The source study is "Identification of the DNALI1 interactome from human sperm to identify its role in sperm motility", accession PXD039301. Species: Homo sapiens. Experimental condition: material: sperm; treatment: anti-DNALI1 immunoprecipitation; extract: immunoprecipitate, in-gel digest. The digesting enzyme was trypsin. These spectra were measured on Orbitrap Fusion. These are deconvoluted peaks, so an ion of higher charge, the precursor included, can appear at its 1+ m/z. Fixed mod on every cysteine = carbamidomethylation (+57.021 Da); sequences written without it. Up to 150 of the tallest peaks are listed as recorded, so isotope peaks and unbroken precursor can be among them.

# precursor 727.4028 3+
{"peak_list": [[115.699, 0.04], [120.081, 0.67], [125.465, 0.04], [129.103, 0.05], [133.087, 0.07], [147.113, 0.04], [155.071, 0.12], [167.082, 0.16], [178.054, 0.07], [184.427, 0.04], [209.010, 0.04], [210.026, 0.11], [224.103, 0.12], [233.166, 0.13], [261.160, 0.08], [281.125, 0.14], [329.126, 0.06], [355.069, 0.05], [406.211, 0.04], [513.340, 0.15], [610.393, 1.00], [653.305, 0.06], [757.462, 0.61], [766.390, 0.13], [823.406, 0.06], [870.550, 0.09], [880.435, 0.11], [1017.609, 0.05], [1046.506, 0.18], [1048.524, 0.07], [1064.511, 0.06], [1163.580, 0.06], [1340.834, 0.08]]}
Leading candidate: CPAPNLLGGPSVFIFPPK[+27.9949]IK
How sure: 0.90
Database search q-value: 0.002 | Precursor neutral mass: 2179.187 Da
Marked peaks: 120.08 immonium F, 129.10 y1-H2O, 147.11 y1, 233.17 FI-CO internal, 261.16 FI internal, 329.13 b3, 513.34 y4, 610.39 y5, 653.31 b6, 757.46 y6, 766.39 b7, 823.41 b8, 870.55 y7, 880.44 b9, 1017.61 y8, 1046.51 b11-H2O, 1064.51 b11, 1163.58 b12